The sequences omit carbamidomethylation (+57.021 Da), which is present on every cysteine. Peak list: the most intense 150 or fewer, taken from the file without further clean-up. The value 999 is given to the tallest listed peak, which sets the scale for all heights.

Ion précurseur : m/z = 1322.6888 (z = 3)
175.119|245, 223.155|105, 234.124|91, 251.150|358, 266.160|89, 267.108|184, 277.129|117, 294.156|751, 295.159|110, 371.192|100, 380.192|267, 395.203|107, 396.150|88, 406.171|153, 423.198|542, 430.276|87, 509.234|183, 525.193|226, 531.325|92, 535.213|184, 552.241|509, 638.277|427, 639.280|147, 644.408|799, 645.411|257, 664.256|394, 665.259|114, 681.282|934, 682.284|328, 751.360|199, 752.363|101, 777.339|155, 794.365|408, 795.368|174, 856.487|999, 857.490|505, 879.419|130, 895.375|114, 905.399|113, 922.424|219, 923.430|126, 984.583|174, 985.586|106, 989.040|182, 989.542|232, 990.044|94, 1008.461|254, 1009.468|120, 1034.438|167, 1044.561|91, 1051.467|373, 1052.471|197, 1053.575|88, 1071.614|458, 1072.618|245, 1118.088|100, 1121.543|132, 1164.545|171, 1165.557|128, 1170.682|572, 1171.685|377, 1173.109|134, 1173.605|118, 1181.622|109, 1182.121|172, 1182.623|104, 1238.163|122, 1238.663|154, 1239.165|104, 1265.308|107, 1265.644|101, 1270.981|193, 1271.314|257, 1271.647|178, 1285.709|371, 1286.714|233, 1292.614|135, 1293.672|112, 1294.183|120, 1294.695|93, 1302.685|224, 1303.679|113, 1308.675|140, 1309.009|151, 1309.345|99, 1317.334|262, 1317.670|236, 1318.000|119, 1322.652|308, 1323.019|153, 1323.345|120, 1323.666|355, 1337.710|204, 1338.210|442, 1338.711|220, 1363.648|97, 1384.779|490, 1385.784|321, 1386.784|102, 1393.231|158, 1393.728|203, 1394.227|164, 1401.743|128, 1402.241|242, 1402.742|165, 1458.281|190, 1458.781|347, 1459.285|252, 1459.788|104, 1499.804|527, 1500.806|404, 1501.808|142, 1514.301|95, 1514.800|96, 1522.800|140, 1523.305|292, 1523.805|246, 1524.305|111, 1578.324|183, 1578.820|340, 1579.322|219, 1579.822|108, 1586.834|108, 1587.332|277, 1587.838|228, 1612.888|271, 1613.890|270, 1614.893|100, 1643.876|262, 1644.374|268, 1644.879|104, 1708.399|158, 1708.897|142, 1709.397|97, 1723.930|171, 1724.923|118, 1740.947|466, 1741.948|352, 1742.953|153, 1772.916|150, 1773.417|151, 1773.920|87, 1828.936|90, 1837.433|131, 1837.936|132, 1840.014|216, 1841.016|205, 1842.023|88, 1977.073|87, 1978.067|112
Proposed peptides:
#1 [+43.0058]-LHEEEIQELQAQIQEQHVQIDVDVSKPDLTAALR: 0.90
Chemical formula: C170H277N49O60
Mass error: +7.9 ppm
Share of listed intensity explained: 73%
Cleavages seen: 27 of 33
Observed mass: 3965.045 Da
Residues whose order the peaks leave open: L1-H2, Q14-Q16, P27-D28, A31-L33
Fragment matches: {"175.119": "y1", "266.160": "a2", "267.108": "int(HE)", "294.156": "b2", "295.159": "b2 isotope", "371.192": "int(EIQ)", "395.203": "a3", "396.150": "int(HEE)", "423.198": "b3", "430.276": "y4", "525.193": "int(HEEE)", "531.325": "y5", "552.241": "b4", "644.408": "y6", "645.411": "y6 isotope", "681.282": "b5", "682.284": "b5 isotope", "794.365": "b6", "795.368": "b6 isotope", "856.487": "y8", "857.490": "y8 isotope", "905.399": "b7-NH3", "922.424": "b7", "923.430": "b7 isotope", "984.583": "y9", "985.586": "y9 isotope", "989.040": "y18++", "989.542": "y18++ isotope", "990.044": "y18++ 2nd isotope", "1034.438": "b8-NH3", "1044.561": "y19-NH3++", "1051.467": "b8", "1052.471": "b8 isotope", "1071.614": "y10", "1072.618": "y10 isotope", "1164.545": "b9", "1165.557": "b9 isotope", "1170.682": "y11", "1171.685": "y11 isotope", "1173.109": "y21-NH3++", "1173.605": "y21-NH3++ isotope", "1181.622": "y21++", "1182.121": "y21++ isotope", "1182.623": "y21++ 2nd isotope", "1238.163": "y22++", "1238.663": "y22++ isotope", "1239.165": "y22++ 2nd isotope", "1285.709": "y12", "1286.714": "y12 isotope", "1292.614": "b10", "1293.672": "y23-NH3++", "1294.183": "y23-NH3++ isotope", "1294.695": "y23-NH3++ 2nd isotope", "1337.710": "y24++", "1338.210": "y24++ isotope", "1338.711": "y24++ 2nd isotope", "1363.648": "b11", "1384.779": "y13", "1385.784": "y13 isotope", "1386.784": "y13 2nd isotope", "1393.231": "y25-NH3++", "1393.728": "y25-NH3++ isotope", "1394.227": "y25-NH3++ 2nd isotope", "1401.743": "y25++", "1402.241": "y25++ isotope", "1402.742": "y25++ 2nd isotope", "1458.281": "y26++", "1458.781": "y26++ isotope", "1459.285": "y26++ 2nd isotope", "1459.788": "y26++ 3rd isotope", "1499.804": "y14", "1500.806": "y14 isotope", "1501.808": "y14 2nd isotope", "1514.301": "y27-NH3++", "1514.800": "y27-NH3++ isotope", "1522.800": "y27++", "1523.305": "y27++ isotope", "1523.805": "y27++ 2nd isotope", "1524.305": "y27++ 3rd isotope", "1578.324": "y28-NH3++", "1578.820": "y28-NH3++ isotope", "1579.322": "y28-NH3++ 2nd isotope", "1579.822": "y28-NH3++ 3rd isotope", "1586.834": "y28++", "1587.332": "y28++ isotope", "1587.838": "y28++ 2nd isotope", "1612.888": "y15", "1613.890": "y15 isotope", "1614.893": "y15 2nd isotope", "1723.930": "y16-NH3", "1724.923": "y16-NH3 isotope", "1740.947": "y16", "1741.948": "y16 isotope", "1742.953": "y16 2nd isotope", "1840.014": "y17", "1841.016": "y17 isotope", "1842.023": "y17 2nd isotope", "1977.073": "y18", "1978.067": "y18 isotope"}

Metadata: Sampled organism(s): Homo sapiens. Recorded for this sample: clinical group: histologically normal; time: fetal; material: heart; extract: basic reversed-phase peptide fractionation; method: basic reversed-phase fractionation, LTQ Orbitrap Elite; fraction: 04. Enzyme used for proteolysis: trypsin. Fragmentation | HCD.